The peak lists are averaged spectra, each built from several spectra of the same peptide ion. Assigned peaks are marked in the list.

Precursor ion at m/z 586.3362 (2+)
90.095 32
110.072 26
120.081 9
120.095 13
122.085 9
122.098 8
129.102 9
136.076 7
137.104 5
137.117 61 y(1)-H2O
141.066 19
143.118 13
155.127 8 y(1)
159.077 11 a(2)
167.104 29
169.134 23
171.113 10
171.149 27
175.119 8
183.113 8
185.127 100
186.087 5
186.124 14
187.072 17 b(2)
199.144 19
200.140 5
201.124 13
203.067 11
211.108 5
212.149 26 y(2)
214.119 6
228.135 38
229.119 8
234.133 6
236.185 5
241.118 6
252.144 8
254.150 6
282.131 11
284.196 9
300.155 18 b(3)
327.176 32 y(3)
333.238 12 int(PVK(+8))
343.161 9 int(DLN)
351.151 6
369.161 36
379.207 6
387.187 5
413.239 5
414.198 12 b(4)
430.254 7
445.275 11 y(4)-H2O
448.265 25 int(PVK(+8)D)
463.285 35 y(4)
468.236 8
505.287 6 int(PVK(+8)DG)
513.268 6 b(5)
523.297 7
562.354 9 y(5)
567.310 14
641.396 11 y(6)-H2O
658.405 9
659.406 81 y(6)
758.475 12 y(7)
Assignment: ADLNVPVK(+8)DGK(+8) 99%
Mods: a heavy SILAC label on K8 and a heavy SILAC label on K11 | Elemental formula: C38[13C]12H86N10[15N]4O17 | Calculated mass: 1170.6579 Da | Cleavages seen: 9 of 10 | Protein match: Phosphoglycerate kinase (pgk, P0A799) | Protein positions: 20-30 | Protein's organism: Escherichia coli | Order not fixed by the main ion series: A1-D2

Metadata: Sample: Escherichia coli. Fragmented using HCD.